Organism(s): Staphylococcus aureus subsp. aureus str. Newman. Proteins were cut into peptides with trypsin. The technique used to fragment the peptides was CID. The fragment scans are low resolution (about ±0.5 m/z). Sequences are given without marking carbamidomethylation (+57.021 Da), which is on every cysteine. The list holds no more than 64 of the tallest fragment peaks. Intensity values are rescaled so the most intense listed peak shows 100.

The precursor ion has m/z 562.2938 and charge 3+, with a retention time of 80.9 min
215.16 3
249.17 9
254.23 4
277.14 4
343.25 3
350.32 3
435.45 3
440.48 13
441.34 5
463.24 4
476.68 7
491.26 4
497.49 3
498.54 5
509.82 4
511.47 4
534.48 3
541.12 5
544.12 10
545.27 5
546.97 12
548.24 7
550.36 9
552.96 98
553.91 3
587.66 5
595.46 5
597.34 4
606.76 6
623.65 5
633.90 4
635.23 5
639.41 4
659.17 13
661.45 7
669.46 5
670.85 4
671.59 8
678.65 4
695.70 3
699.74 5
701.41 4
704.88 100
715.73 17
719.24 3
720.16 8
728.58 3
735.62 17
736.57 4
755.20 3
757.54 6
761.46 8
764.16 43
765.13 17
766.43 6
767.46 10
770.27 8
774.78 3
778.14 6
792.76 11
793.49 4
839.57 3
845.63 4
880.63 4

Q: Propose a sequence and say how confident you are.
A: YIAAFHEDVGALNVR(+10)
Match confidence: 0.98

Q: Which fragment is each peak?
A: 511.47: y4; 639.41: y6; 633.90: y11^2; 669.46: y12^2; 704.88: y13^2; 761.46: y14^2; 277.14: b2; 249.17: a2